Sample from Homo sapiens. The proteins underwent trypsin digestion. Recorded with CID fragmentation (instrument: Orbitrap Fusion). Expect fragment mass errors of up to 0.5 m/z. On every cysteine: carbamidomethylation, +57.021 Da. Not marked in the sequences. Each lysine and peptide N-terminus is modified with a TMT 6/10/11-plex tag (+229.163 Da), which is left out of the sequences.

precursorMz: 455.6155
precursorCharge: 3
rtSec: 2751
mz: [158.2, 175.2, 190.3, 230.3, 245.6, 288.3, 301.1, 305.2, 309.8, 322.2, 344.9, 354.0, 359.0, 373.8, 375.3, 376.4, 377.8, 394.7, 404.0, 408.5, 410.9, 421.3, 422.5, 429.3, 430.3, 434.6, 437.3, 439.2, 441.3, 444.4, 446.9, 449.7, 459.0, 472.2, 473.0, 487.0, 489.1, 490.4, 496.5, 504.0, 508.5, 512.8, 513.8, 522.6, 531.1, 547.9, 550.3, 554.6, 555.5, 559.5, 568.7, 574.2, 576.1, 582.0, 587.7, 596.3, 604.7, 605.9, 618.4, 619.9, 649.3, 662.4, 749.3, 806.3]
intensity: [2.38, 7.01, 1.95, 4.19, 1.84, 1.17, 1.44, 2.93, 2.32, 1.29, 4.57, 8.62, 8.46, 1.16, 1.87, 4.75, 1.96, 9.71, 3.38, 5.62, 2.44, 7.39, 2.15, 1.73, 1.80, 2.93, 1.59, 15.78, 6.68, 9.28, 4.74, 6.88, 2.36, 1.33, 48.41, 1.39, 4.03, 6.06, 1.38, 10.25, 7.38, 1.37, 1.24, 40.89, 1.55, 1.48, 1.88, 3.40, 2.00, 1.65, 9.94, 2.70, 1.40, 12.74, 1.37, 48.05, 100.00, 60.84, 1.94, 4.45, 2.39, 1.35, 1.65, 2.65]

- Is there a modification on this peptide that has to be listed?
  No reportable modification.

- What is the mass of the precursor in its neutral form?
  1363.825 Da, calculated as (m/z − 1.00728) × 3.

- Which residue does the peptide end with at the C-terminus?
  Residue: arginine (R).

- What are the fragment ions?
  y_1 at 175.2 | y_3 at 421.3 | y_5 at 649.3 | y_6++ at 504.0 | b_2++ at 359.0 | b_3++ at 408.5 | b_4++ at 473.0 | b_5++ at 522.6 | b_6++ at 596.3 | y_1-NH3 at 158.2 | y_2-NH3 at 305.2 | y_3 13C at 422.5

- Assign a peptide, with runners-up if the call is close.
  {"EKVEVFR": 0.99}